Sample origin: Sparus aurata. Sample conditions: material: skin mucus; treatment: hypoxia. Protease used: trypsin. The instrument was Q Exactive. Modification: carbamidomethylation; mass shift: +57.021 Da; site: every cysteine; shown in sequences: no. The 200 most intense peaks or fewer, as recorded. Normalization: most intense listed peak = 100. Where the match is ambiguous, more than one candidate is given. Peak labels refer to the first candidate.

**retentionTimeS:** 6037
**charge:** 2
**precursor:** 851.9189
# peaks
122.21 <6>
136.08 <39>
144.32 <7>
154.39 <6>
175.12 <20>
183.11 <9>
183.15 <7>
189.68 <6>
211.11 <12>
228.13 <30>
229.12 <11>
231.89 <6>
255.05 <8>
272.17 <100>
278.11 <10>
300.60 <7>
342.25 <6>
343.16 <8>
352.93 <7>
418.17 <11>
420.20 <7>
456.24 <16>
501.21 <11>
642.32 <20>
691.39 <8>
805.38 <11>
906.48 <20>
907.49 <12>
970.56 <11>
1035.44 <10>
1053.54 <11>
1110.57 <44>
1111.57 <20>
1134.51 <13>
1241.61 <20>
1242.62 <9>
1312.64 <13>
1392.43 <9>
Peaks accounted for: y1 +R (175.12), y2 +P (272.17), y6 (642.32), y7 +Y (805.38), y9 +DD (1035.44), y10 +V (1134.51), b2 +IN (228.13), b4 +LD (456.24), b2-NH3 (211.11), int(LD) (229.12), int(NLD) (343.16), immonium Y (136.08)
Ranking: {"INLDLVDDYPASDPR": "firm, 99%"}
Modifications: none
Formula: C74H115N19O27
Precursor mass error: +1.3 ppm
Share of listed intensity explained: 50%
Backbone bonds with an ion: 8 of 14
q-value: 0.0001
Protein: Nuclear pore complex protein Nup133 (NUP133, A0A671TQ87)
Position in protein: 553-567
Species: Sparus aurata
Measured neutral mass: 1701.823 Da
Stretches of unproven order: I1-N2, L3-D4, P10-D13